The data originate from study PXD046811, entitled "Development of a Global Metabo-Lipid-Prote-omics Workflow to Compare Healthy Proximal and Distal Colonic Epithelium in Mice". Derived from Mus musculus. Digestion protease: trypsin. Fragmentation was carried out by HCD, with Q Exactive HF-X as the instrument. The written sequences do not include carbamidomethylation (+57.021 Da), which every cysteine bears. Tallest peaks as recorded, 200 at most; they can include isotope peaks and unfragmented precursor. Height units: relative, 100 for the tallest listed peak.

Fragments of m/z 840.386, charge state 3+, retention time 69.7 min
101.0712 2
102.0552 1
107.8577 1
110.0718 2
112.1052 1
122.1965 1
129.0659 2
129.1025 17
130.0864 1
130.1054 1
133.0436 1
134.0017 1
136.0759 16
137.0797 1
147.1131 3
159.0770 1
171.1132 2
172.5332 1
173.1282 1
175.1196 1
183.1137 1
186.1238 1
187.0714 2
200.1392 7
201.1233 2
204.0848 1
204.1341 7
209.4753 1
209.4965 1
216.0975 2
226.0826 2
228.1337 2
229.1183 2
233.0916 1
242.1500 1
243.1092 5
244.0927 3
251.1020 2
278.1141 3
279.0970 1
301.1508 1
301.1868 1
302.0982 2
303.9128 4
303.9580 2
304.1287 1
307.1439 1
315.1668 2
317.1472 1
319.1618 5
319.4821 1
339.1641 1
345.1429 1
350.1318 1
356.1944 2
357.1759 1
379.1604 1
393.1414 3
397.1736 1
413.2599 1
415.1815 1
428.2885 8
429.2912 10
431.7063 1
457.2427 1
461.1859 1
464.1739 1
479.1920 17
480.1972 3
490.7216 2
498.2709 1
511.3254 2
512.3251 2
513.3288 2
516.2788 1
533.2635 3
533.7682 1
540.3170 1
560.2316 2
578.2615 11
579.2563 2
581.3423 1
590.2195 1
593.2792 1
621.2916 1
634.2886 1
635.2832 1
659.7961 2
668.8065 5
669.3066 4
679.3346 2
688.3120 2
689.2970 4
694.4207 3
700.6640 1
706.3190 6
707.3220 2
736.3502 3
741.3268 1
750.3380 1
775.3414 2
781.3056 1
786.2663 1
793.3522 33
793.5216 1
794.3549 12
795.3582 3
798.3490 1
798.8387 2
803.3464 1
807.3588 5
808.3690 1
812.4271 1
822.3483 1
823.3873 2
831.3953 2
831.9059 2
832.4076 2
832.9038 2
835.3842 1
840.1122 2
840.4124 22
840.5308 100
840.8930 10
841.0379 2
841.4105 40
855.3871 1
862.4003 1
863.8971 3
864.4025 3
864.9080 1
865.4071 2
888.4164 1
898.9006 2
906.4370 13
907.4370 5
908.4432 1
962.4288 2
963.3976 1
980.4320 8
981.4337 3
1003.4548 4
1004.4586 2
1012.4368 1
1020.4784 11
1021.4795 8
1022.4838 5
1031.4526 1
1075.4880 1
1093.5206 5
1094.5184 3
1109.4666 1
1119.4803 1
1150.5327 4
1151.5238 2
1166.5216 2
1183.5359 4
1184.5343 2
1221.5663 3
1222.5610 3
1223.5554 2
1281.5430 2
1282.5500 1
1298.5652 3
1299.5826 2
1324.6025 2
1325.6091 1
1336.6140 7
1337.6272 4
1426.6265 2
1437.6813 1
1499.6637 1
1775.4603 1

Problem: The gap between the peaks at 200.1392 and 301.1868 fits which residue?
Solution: The gap is 101.0476, which matches threonine (T), residue mass 101.0477.

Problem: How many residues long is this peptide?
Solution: 24 residues.

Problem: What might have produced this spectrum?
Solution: AKTGGTYGEDLGADYNLSQVCDGK (confidence 99%)

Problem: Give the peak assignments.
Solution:
immonium Q 101.0712
immonium E 102.0552
int(GA) 129.0659
y1-18 129.1025
y1-17 130.0864
y1-18 M+1 130.1054
immonium C(cam) 133.0436
immonium Y 136.0759
immonium Y M+1 137.0797
y1 147.1131
int(TG) 159.0770
int(LG) 171.1132
int(LS-28) 173.1282
b2-17 183.1137
y2-18 186.1238
int(GE) 187.0714
b2 200.1392
int(LS) 201.1233
y2 204.1341
int(SQ) 216.0975
int(NL) 228.1337
int(DL) 229.1183
int(LGA) 242.1500
int(GAD) 244.0927
int(DY-28) 251.1020
int(YN) 278.1141
int(DY) 279.0970
y3-18 301.1508
b3 301.1868
int(GED) 302.0982
int(NLS) 315.1668
int(TGGT) 317.1472
y3 319.1618
int(YGE) 350.1318
int(DLGA) 357.1759
int(GGTY) 379.1604
int(DYN) 393.1414
y7^2 397.1736
int(GEDL) 415.1815
y4-18 461.1859
y4 479.1920
y4 M+1 480.1972
b10^2 490.7216
b6-18 498.2709
b6 516.2788
y5 578.2615
b14-18^2 659.7961
b14^2 668.8065
b14^2 M+1 669.3066
b7 679.3346
y6-18 688.3120
y6-17 689.2970
y6 706.3190
y6 M+1 707.3220
b15-18^2 741.3268
b15^2 750.3380
y7-18 775.3414
y7 793.3522
y7 M+1 794.3549
y7 M+2 795.3582
b16-18^2 798.3490
b16-17^2 798.8387
b16^2 807.3588
b17-17^2 855.3871
b17^2 863.8971
b17^2 M+1 864.4025
b17^2 M+2 864.9080
b17^2 M+3 865.4071
y8-18 888.4164
b18-17^2 898.9006
y8 906.4370
y8 M+1 907.4370
y8 M+2 908.4432
b10-18 962.4288
b10-17 963.3976
b10 980.4320
b10 M+1 981.4337
y9-17 1003.4548
y9-17 M+1 1004.4586
y9 1020.4784
y9 M+1 1021.4795
y9 M+2 1022.4838
b11 1093.5206
b11 M+1 1094.5184
b12 1150.5327
y10-17 1166.5216
y10 1183.5359
y10 M+1 1184.5343
b13 1221.5663
b13 M+1 1222.5610
b13 M+2 1223.5554
y11-17 1281.5430
y11-17 M+1 1282.5500
y11 1298.5652
b14 1336.6140
b14 M+1 1337.6272
y13 1426.6265
b15 1499.6637

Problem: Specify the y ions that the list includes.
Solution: y1, y2, y3, y4, y5, y6, y7, y8, y9, y10, y11 and y13.

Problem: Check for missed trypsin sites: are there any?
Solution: It contains 1, located after K2.

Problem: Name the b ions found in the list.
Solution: b2, b3, b6, b7, b10, b11, b12, b13, b14, b15, b16 and b17.

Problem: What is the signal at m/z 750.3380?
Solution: The peak at m/z 750.3380 is the ion b15^2, which here means the first 15 residues (AKTGGTYGEDLGADY), charge 2+.